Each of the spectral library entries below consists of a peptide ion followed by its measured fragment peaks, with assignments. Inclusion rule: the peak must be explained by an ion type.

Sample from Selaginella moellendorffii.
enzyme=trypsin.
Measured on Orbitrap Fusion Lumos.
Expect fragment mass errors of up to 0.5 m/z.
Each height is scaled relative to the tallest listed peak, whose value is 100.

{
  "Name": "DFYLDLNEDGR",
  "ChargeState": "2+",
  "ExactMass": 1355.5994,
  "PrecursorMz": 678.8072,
  "Mz": [426.37,539.33,547.99,590.38,636.36,654.52,655.62,670.15,703.60,767.52,768.61,818.44,819.59,931.71,932.75,1094.76,1125.80],
  "abundance": [21,19,49,23,12,24,14,100,29,19,12,72,23,52,12,18,12],
  "label": ["b3","b4","y9++","y5","b5-H2O","b5","b5 M+1","p-H2O++","y6","b6","b6 M+1","y7","y7 M+1","y8","y8 M+1","y9","b9"]
}
Assignment confidence: 0.99

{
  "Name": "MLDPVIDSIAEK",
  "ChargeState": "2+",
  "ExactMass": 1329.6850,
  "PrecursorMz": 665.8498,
  "Mz": [217.32,245.26,276.24,360.30,486.53,544.18,547.47,556.48,644.58,645.67,656.78,758.61,759.66,775.64,776.68,856.73,857.69,858.68,874.73,971.79,972.76,1055.88,1056.87,1086.78,1087.76,1199.93],
  "abundance": [5,7,5,26,19,39,6,5,24,6,18,36,18,15,7,11,15,10,6,100,38,5,4,65,28,5],
  "label": ["a2","b2","y2","b3","y9++","y10++","y5","b5","y6-H2O","y6-H2O M+1","p-H2O++","y7-NH3","y7-NH3 M+1","y7","y7 M+1","y8-H2O","y8-NH3","y8-NH3 M+1","y8","y9","y9 M+1","b10","b10 M+1","y10","y10 M+1","y11"]
}
Assignment confidence: 0.99

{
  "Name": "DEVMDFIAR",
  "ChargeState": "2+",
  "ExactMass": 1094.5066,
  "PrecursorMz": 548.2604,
  "Mz": [217.17,245.10,344.17,359.39,475.30,506.45,539.64,590.50,621.48,622.45,737.44,752.55,753.56,850.57,851.66,852.65],
  "abundance": [10,37,37,14,20,18,62,15,61,21,13,100,43,16,77,32],
  "label": ["a2","b2","b3","y3","b4","y4","p-H2O++","b5","y5","y5 M+1","b6","y6","y6 M+1","b7","y7","y7 M+1"]
}
Assignment confidence: 0.99

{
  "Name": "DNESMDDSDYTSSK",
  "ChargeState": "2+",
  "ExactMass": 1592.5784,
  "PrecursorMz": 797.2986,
  "Mz": [422.32,446.32,683.13,692.42,700.45,902.61,903.70,1017.68,1018.68,1148.72,1149.78,1155.56,1172.64,1235.74,1236.85,1364.88],
  "abundance": [18,15,15,17,21,40,16,100,32,40,27,11,11,61,25,16],
  "label": ["y4","b4","y12++","b6","y6","y8","y8 M+1","y9","y9 M+1","y10","y10 M+1","b10-NH3","b10","y11","y11 M+1","y12"]
}
Assignment confidence: 0.99

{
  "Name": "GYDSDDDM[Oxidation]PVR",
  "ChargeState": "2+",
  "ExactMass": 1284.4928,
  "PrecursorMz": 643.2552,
  "Mz": [336.16,371.37,524.32,533.29,538.20,633.68,634.70,748.42,897.41,950.57,951.68,1065.66,1111.72,1112.63],
  "abundance": [7,22,7,7,13,37,100,8,7,14,9,10,10,8],
  "label": ["b3","y3","y9-H2O++","y9++","b5","y5","p-H2O++","y6","b8-H2O","y8","y8 M+1","y9","b10","b10 M+1"]
}
Assignment confidence: 0.98